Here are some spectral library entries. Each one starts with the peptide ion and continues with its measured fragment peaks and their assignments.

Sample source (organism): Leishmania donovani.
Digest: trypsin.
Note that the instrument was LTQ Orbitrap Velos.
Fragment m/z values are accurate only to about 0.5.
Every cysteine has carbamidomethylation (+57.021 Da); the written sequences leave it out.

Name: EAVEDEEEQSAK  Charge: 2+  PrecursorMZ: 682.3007
> 217.05 7
> 229.13 14
> 245.03 6
> 254.11 15
> 258.04 5
> 282.06 20 [b3-H2O]
> 305.10 33 [y3]
> 356.17 7
> 361.15 5
> 396.02 6
> 411.22 10 [b4-H2O]
> 416.17 14 [y4-NH3]
> 433.27 15 [y4]
> 476.22 6
> 485.12 8
> 502.36 8
> 504.27 9
> 508.30 9
> 511.28 6
> 526.15 13 [b5-H2O]
> 562.26 36 [y5]
> 574.57 7
> 578.24 5
> 618.34 7
> 637.31 7
> 646.66 7
> 652.32 5
> 655.40 11 [b6-H2O]
> 691.33 41 [y6]
> 758.48 5
> 784.34 8 [b7-H2O]
> 803.37 9 [y7-NH3]
> 820.42 38 [y7]
> 872.25 7
> 917.43 16 [y8-H2O]
> 935.32 100 [y8]
> 1047.53 7 [y9-NH3]
> 1059.40 8 [b9]
> 1064.36 44 [y9]
> 1163.45 7 [y10]
Certainty: 99%

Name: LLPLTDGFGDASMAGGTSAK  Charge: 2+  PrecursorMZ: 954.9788
> 427.26 42
> 520.20 22 [y6]
> 591.25 23 [y7]
> 690.31 19
> 704.29 13 [y8-H2O]
> 705.35 17 [y8-NH3]
> 709.47 13
> 723.38 18
> 737.39 12
> 744.41 19
> 792.34 21 [y9-NH3]
> 809.38 34 [y9]
> 813.25 13
> 841.65 37
> 842.37 49 [y18^2]
> 848.38 29
> 857.57 27 [b8]
> 858.36 15
> 880.35 13 [y10]
> 926.37 14
> 995.36 35 [y11]
> 1029.47 15 [b10]
> 1052.46 83 [y12]
> 1053.44 16 [y12+i]
> 1062.44 16
> 1199.54 34 [y13]
> 1232.39 23
> 1256.35 100 [y14]
> 1309.63 16
> 1335.52 19
> 1371.79 19 [b14-H2O or y15]
> 1373.62 15
> 1376.65 14
> 1402.59 13
> 1472.64 42 [y16]
> 1504.73 12
> 1664.60 25
> 1682.69 21 [y18]
> 1738.81 12
> 1767.80 13
Certainty: 99%

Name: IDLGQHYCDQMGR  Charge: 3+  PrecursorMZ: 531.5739
> 175.05 35 [y1]
> 201.06 44 [a2]
> 217.12 35
> 229.13 55 [b2]
> 232.11 24 [y2]
> 245.11 52
> 255.04 20
> 272.18 41
> 294.17 39
> 322.20 25
> 333.14 38 [b6^2]
> 341.24 24
> 363.15 28 [y3]
> 372.23 28
> 399.23 30 [b4]
> 401.12 42
> 415.14 22
> 418.23 64 [y10^3]
> 432.38 36
> 435.20 24
> 441.33 30
> 460.26 23
> 465.37 43 [y7^2]
> 487.43 28
> 496.09 53
> 498.32 24
> 503.24 44
> 505.30 100
> 540.38 20
> 599.29 33
> 604.38 56
> 626.46 72 [y10^2]
> 683.13 68 [y11^2]
> 683.86 48
> 717.42 54
> 724.54 20
> 768.24 21
> 818.51 49
> 1462.43 31
> 1479.70 82 [y12]
Certainty: 99%

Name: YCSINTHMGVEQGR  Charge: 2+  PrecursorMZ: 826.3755
> 274.37 20
> 326.19 26
> 340.01 24
> 357.00 28
> 360.15 61 [y3]
> 393.13 28 [b3-H2O]
> 424.22 21
> 435.40 63
> 457.14 43 [y8^2]
> 489.33 38 [y4]
> 523.33 20
> 580.26 67
> 645.34 24 [y6]
> 694.48 42
> 714.34 45
> 729.20 34
> 754.46 27
> 768.35 27
> 776.38 85 [y7]
> 787.33 64
> 792.43 32
> 848.44 24 [a7]
> 858.19 55
> 900.28 32
> 913.48 100 [y8]
> 914.68 31
> 941.57 20
> 990.11 32
> 1007.41 30 [b8]
> 1014.52 77 [y9]
> 1047.42 59 [b9-NH3]
> 1059.58 27
> 1091.56 38
> 1111.75 26
> 1129.66 36
> 1162.65 20
> 1192.50 20
> 1193.74 32
> 1218.68 29
> 1328.64 43 [y12]
Certainty: 99%

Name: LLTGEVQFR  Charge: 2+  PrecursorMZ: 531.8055
> 175.10 34 [y1]
> 199.03 31 [a2]
> 227.04 31 [b2]
> 245.14 10
> 255.08 18
> 271.14 10
> 272.14 29
> 288.14 12
> 322.10 24 [y2]
> 325.15 9
> 342.15 11
> 350.13 33
> 385.13 8 [b4]
> 402.21 13
> 409.59 9
> 410.80 9
> 415.20 15
> 419.22 13
> 427.17 12
> 429.39 28
> 450.19 15 [y3]
> 480.25 10
> 486.38 11
> 496.26 21 [b5-H2O]
> 500.95 8
> 549.28 31 [y4]
> 585.23 11
> 588.42 11
> 606.24 10
> 636.34 21
> 678.37 10 [y5]
> 719.36 10
> 735.37 28 [y6]
> 765.43 13
> 802.35 8
> 819.30 16
> 836.39 100 [y7]
> 837.45 14 [y7+i]
> 858.42 14
> 859.36 77
Certainty: 99%